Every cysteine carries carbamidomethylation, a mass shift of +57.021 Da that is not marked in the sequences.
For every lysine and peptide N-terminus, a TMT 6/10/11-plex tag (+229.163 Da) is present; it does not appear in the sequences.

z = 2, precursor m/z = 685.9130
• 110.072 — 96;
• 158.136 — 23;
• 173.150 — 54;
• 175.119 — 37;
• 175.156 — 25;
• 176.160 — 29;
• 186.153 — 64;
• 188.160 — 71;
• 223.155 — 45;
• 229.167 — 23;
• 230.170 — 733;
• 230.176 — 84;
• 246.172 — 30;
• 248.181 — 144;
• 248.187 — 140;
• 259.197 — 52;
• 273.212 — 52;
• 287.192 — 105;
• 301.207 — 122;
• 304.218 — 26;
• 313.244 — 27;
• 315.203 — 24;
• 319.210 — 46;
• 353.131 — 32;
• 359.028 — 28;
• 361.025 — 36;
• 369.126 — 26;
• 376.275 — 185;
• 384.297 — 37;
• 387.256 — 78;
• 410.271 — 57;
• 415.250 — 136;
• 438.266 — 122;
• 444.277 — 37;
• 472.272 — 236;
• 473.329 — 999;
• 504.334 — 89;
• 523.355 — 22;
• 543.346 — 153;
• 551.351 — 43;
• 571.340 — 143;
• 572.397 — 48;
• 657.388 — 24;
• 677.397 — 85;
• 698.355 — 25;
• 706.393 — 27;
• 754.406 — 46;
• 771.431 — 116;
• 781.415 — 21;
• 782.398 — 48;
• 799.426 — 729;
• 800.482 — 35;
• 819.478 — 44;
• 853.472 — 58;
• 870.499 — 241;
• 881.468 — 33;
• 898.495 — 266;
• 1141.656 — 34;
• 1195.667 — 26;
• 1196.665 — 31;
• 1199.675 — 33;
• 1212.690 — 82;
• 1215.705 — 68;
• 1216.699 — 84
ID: GQGVNNVPK
Match confidence: confident
Modifications: only the fixed ones
Chemical formula: C54[13C]8H105N15[15N]2O17
Calculated mass: 1369.8083 Da
Share of listed intensity explained: 67%
Bond coverage: 7 of 8
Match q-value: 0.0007
Protein: Protein SPT2 homolog (SPTY2D1, Q68D10)
Location: 13-21
Protein's organism: Homo sapiens
Assignments:
• 110.072 — 96 none;
• 158.136 — 23 none;
• 173.150 — 54 none;
• 175.119 — 37 none;
• 175.156 — 25 none;
• 176.160 — 29 none;
• 186.153 — 64 none;
• 188.160 — 71 none;
• 223.155 — 45 none;
• 229.167 — 23 none;
• 230.170 — 733 whole tag;
• 230.176 — 84 none;
• 246.172 — 30 none;
• 248.181 — 144 none;
• 248.187 — 140 none;
• 259.197 — 52 a1;
• 273.212 — 52 none;
• 287.192 — 105 b1;
• 301.207 — 122 none;
• 304.218 — 26 none;
• 313.244 — 27 none;
• 315.203 — 24 none;
• 319.210 — 46 none;
• 353.131 — 32 none;
• 359.028 — 28 none;
• 361.025 — 36 none;
• 369.126 — 26 none;
• 376.275 — 185 y1;
• 384.297 — 37 none;
• 387.256 — 78 a2;
• 410.271 — 57 none;
• 415.250 — 136 b2;
• 438.266 — 122 none;
• 444.277 — 37 a3;
• 472.272 — 236 b3;
• 473.329 — 999 y2;
• 504.334 — 89 none;
• 523.355 — 22 none;
• 543.346 — 153 a4;
• 551.351 — 43 none;
• 571.340 — 143 b4;
• 572.397 — 48 y3;
• 657.388 — 24 none;
• 677.397 — 85 parent-NH3++;
• 698.355 — 25 none;
• 706.393 — 27 none;
• 754.406 — 46 none;
• 771.431 — 116 a6;
• 781.415 — 21 b6-H2O;
• 782.398 — 48 b6-NH3;
• 799.426 — 729 b6;
• 800.482 — 35 y5;
• 819.478 — 44 none;
• 853.472 — 58 none;
• 870.499 — 241 a7;
• 881.468 — 33 b7-NH3;
• 898.495 — 266 b7;
• 1141.656 — 34 none;
• 1195.667 — 26 none;
• 1196.665 — 31 none;
• 1199.675 — 33 none;
• 1212.690 — 82 none;
• 1215.705 — 68 none;
• 1216.699 — 84 none

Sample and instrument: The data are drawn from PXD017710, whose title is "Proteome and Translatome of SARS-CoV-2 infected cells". The sample material stems from Homo sapiens. Experimental condition: run type: fraction series; material: cells; fraction: 5. The peptides result from digestion with trypsin. The measurements used Q Exactive HF as the mass spectrometer and HCD for fragmentation.